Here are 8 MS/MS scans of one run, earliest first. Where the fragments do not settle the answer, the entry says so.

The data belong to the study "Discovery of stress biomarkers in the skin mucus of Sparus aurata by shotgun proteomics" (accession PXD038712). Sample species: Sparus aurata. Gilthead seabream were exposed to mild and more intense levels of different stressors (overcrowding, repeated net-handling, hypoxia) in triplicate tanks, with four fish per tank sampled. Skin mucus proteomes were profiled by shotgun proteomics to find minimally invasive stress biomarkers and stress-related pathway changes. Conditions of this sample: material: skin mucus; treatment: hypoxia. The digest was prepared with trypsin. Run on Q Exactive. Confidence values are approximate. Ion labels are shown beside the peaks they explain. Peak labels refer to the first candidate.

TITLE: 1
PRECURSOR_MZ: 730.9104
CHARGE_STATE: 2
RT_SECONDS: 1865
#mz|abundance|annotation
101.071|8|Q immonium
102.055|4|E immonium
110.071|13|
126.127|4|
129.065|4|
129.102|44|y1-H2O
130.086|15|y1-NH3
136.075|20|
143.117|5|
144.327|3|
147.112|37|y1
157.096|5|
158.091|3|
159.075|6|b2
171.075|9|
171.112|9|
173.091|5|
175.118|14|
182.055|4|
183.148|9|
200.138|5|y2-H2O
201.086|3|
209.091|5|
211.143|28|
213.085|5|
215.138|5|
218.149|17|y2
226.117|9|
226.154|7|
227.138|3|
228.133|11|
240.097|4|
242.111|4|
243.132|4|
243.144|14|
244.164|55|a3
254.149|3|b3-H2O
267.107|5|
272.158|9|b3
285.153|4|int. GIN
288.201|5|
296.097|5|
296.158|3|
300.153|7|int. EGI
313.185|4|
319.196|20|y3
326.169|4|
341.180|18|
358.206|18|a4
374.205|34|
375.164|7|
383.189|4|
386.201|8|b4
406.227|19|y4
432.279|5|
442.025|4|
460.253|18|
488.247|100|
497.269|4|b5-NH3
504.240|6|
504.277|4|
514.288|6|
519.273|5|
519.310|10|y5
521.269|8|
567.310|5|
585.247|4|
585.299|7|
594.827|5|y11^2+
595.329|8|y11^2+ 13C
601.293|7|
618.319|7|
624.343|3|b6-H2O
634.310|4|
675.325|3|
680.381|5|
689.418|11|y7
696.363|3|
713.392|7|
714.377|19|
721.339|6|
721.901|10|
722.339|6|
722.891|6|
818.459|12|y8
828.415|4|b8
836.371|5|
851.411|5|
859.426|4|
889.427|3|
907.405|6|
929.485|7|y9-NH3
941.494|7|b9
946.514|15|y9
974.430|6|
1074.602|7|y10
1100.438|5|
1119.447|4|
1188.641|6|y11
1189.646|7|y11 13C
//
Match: TGINKQEGIISTAK selected as M+1 (0.99)

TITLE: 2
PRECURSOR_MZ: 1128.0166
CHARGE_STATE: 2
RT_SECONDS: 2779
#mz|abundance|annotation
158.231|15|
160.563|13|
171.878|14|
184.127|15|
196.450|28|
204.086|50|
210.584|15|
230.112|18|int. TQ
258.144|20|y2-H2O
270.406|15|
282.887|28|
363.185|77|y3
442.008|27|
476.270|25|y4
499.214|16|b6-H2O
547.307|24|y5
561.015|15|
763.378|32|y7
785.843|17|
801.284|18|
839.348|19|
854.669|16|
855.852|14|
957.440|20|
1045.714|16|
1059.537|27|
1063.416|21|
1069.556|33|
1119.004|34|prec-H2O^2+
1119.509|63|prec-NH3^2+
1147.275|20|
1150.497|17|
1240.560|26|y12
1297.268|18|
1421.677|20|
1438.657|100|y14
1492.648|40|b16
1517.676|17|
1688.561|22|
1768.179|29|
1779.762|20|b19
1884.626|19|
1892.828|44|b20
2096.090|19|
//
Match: AAAESSATQPTPVSGDSEALSEK and a sodium ion in place of a proton (+21.982 Da), position not fixed by the fragments (0.40) or something unlisted (0.60)

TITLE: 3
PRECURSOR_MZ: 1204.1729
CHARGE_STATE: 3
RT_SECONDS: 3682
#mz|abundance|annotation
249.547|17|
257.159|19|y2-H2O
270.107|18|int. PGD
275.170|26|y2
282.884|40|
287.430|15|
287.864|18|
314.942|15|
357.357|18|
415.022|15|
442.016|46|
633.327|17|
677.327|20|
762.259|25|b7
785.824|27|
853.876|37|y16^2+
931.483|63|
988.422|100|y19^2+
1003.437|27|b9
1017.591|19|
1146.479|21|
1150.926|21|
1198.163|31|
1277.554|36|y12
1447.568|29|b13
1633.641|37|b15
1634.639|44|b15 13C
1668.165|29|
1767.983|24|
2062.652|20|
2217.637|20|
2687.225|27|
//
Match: GDVDDMEKIEAEDGEPGDQATEGDADKDTNADQK selected as M+2 (0.60) or something unlisted (0.40)

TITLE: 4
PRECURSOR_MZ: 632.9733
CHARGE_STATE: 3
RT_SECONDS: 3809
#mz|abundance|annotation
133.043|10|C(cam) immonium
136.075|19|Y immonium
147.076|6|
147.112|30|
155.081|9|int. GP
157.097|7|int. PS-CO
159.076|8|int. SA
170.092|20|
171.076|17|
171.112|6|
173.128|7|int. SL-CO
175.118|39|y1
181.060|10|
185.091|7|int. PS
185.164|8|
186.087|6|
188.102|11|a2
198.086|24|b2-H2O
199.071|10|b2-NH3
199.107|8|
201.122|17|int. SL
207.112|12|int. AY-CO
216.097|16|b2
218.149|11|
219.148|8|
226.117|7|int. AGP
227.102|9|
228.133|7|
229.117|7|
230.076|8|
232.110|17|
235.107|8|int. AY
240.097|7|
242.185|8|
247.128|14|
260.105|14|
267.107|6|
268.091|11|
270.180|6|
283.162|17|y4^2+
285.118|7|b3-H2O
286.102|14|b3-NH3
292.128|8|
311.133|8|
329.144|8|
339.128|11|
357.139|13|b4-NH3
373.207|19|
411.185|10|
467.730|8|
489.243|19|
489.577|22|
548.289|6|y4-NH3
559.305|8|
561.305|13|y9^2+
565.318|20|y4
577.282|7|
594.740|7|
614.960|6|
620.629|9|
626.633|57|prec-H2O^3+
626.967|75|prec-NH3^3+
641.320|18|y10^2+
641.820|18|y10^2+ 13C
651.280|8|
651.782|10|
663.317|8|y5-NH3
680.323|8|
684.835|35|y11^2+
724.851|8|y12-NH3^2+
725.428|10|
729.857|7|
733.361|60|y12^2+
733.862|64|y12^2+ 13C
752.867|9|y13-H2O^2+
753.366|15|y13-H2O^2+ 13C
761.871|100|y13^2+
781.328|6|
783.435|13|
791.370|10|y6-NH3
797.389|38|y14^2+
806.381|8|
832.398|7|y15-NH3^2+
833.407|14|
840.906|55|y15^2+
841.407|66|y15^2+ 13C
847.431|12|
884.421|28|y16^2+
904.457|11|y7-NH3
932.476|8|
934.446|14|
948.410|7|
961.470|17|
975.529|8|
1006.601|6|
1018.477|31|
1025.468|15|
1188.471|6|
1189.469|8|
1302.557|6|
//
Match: QSSAGPSC(+57.02)SLLQDAYRR selected as M+1 (0.99)

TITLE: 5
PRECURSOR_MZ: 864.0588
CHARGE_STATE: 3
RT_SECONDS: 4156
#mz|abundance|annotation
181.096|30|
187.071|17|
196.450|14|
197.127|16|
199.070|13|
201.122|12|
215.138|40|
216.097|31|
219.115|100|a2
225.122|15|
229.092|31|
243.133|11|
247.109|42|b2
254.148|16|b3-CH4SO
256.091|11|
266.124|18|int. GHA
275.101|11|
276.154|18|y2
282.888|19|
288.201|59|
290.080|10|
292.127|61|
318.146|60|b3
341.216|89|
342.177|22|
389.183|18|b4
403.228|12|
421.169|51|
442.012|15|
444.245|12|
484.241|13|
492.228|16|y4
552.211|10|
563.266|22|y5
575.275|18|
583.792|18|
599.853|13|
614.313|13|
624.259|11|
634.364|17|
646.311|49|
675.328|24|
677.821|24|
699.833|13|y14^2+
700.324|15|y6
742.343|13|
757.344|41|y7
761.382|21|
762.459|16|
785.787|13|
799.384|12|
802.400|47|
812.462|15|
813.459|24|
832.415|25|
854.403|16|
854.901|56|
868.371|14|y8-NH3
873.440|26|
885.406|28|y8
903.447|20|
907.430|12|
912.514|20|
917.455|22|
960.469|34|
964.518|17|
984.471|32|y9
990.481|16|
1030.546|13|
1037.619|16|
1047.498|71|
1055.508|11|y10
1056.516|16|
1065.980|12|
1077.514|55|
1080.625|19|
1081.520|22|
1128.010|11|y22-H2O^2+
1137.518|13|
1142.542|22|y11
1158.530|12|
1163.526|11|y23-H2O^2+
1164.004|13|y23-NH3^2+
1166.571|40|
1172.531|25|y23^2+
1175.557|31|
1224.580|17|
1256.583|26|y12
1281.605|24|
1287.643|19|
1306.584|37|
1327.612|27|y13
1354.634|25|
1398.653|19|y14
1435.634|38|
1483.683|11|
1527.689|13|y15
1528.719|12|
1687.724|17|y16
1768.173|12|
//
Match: M(+15.99)VAAATN(+0.98)NLC(+57.02)EAANSAVQGHASEEK (0.50) or M(+15.99)VAAATNN(+0.98)LC(+57.02)EAANSAVQGHASEEK (0.30) or M(+15.99)VAAATNNLC(+57.02)EAANSAVQGHASEEK selected as M+1 (0.15)

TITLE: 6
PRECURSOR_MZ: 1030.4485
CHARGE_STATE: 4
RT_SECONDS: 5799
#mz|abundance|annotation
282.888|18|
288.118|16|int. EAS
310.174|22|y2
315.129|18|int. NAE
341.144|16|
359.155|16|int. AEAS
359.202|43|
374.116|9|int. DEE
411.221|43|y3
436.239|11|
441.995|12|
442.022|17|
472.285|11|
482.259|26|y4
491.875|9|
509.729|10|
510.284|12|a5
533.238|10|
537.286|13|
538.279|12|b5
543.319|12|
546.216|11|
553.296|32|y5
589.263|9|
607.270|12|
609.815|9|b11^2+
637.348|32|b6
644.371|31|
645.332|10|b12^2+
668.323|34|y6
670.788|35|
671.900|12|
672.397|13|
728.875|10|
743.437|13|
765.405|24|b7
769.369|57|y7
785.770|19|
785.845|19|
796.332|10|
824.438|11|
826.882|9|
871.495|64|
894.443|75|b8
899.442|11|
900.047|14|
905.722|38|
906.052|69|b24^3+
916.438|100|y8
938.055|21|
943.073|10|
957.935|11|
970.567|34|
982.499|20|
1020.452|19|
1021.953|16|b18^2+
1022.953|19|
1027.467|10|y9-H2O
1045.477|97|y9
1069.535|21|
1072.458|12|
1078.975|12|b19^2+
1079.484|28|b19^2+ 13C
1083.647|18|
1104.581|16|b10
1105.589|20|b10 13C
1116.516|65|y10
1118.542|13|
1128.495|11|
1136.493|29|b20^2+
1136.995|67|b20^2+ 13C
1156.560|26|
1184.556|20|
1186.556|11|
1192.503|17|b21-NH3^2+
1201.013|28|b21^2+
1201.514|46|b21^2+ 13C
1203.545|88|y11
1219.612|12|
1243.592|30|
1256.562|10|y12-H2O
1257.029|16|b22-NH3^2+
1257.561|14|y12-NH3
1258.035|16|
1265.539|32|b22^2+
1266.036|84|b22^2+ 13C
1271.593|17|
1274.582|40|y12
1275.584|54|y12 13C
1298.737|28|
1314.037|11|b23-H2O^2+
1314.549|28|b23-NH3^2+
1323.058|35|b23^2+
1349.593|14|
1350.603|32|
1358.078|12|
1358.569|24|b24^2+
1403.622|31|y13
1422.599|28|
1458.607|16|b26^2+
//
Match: VMVAHVQEPLNAENEHDENDEEN(+0.98)AEASAEFTDAATYK (0.35) or VMVAHVQEPLNAEN(+0.98)EHDENDEENAEASAEFTDAATYK (0.25) or VMVAHVQEPLNAENEHDENDEENAEASAEFTDAATYK selected as M+1 (0.15) or VMVAHVQEPLNAENEHDEN(+0.98)DEENAEASAEFTDAATYK (0.10)

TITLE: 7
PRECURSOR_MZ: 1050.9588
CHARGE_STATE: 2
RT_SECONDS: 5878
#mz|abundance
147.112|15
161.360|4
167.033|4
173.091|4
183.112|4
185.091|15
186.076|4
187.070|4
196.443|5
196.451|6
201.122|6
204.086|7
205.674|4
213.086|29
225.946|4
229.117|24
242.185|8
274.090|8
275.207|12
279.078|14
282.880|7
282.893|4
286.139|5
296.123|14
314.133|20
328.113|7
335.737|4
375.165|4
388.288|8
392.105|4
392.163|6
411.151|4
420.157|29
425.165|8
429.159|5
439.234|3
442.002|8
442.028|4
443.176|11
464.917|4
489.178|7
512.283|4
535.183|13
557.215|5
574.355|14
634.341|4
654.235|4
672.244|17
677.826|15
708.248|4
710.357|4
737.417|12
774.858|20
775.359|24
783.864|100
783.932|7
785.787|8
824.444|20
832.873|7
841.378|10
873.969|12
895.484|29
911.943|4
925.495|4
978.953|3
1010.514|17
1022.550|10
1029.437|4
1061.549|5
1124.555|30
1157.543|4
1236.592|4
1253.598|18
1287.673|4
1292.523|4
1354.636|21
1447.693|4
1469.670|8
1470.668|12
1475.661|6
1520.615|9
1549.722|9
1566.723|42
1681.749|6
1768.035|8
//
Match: unidentified

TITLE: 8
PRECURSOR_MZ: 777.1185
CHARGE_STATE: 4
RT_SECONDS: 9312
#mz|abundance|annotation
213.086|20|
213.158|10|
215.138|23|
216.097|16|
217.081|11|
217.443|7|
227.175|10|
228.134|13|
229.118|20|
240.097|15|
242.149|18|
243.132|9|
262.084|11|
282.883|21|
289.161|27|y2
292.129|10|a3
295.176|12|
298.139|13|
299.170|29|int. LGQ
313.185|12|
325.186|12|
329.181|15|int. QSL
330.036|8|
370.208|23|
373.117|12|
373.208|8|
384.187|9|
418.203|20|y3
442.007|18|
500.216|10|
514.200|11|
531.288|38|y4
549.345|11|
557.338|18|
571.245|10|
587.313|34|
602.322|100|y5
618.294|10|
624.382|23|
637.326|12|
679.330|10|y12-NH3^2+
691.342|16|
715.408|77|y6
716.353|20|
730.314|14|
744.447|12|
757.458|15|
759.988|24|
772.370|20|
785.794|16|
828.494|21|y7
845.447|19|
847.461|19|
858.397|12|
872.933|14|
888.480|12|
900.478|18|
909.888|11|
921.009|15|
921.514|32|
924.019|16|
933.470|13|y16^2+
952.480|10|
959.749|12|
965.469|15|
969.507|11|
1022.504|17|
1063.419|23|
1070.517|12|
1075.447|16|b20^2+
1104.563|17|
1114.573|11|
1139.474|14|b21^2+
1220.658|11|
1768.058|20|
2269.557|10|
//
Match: MSTSKSN(+0.98)MSDLGQSLYAM(+15.99)AEQLIALENR (0.70) or MSTSKSNMSDLGQ(+0.98)SLYAM(+15.99)AEQLIALENR (0.05) or MSTSKSNMSDLGQSLYAM(+15.99)AEQLIALENR selected as M+1 (0.05) or something unlisted (0.20)